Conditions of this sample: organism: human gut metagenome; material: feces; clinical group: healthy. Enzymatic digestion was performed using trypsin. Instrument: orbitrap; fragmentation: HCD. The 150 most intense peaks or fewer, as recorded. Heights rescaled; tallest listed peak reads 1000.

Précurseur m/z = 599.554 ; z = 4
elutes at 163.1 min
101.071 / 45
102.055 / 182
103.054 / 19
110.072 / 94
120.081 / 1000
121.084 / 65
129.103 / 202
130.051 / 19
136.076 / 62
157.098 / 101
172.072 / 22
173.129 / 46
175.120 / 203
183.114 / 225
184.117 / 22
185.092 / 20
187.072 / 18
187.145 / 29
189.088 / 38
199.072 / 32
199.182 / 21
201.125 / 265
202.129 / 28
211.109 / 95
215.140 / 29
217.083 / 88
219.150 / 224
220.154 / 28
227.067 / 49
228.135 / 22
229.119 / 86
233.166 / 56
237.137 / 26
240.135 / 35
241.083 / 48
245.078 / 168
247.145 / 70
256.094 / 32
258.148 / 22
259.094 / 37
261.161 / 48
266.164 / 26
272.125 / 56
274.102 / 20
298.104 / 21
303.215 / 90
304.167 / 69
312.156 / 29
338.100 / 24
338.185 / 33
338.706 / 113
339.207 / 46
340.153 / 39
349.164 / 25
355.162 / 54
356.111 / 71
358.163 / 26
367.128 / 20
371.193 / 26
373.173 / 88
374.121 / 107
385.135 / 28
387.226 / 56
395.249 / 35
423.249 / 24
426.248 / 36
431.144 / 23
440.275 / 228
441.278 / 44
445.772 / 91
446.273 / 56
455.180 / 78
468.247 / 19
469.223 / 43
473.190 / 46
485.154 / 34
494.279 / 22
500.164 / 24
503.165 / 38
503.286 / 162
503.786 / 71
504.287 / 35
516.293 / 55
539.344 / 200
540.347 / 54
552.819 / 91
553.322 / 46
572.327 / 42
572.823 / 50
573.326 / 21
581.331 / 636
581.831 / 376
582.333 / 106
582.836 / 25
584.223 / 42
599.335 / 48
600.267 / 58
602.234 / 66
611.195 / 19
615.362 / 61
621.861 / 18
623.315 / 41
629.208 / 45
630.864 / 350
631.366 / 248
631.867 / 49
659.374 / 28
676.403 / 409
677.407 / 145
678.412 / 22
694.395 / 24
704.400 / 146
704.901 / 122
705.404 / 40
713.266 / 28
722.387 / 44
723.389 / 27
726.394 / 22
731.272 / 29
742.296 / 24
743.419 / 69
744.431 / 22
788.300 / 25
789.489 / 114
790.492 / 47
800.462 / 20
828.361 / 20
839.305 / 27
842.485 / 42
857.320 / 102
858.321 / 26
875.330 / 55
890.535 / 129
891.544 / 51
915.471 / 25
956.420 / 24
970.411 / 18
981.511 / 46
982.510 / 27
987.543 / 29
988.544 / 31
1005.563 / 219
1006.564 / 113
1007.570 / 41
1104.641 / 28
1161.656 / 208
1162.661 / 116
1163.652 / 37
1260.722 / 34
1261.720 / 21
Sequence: EVEDEEGSLFVGVDTIHVHKR [99%]
Monoisotopic mass: 2394.1816 Da
What each peak is:
102.055: a1
110.072: Imm-H
120.081: Imm-F
121.084: Imm-F 13C
129.103: VG-CO internal
157.098: VG internal
175.120: y1
187.072: EG internal
187.145: TI-CO internal
189.088: DT-CO internal
199.072: DT-H2O internal
201.125: a2
202.129: a2 13C
211.109: b2-H2O
215.140: TI internal
217.083: DT internal
219.150: FV-CO internal
220.154: FV-CO internal 13C
227.067: ED-H2O internal
229.119: b2
233.166: LF-CO internal
237.137: HV internal
240.135: GSL-H2O internal
241.083: EE-H2O internal
245.078: ED internal
247.145: FV internal
256.094: EGS-H2O internal
258.148: GSL internal
259.094: EE internal
261.161: LF internal
266.164: HK internal
272.125: GVD internal
274.102: EGS internal
303.215: y2
304.167: FVG internal
338.706: y5++
339.207: y5++ 13C
340.153: b3-H2O
356.111: EDE-H2O internal
358.163: b3
371.193: VGVD internal
373.173: GVDT internal
374.121: EDE internal
395.249: y6++
423.249: y3-NH3
431.144: DEEG internal
440.275: y3
441.278: y3 13C
445.772: y7++
446.273: y7++ 13C
455.180: b4-H2O
473.190: b4
494.279: y8-H2O++
503.165: EDEE internal
503.286: y8++
503.786: y8++ 13C
504.287: y8++ 13C2
539.344: y4
540.347: y4 13C
552.819: y9++
553.322: y9++ 13C
572.327: y10-H2O++
572.823: y10-NH3++
573.326: y10-NH3++ 13C
581.331: y10++
581.831: y10++ 13C
582.333: y10++ 13C2
582.836: y10++ 13C3
584.223: b5-H2O
602.234: b5
621.861: y11-H2O++
630.864: y11++
631.366: y11++ 13C
631.867: y11++ 13C2
659.374: y5-NH3
676.403: y5
677.407: y5 13C
678.412: y5 13C2
704.400: y12++
704.901: y12++ 13C
705.404: y12++ 13C2
713.266: b6-H2O
731.272: b6
788.300: b7
789.489: y6
790.492: y6 13C
857.320: b8-H2O
858.321: b8-H2O 13C
875.330: b8
890.535: y7
891.544: y7 13C
970.411: b9-H2O
988.544: y8-NH3
1005.563: y8
1006.564: y8 13C
1007.570: y8 13C2
1104.641: y9
1161.656: y10
1162.661: y10 13C
1260.722: y11
1261.720: y11 13C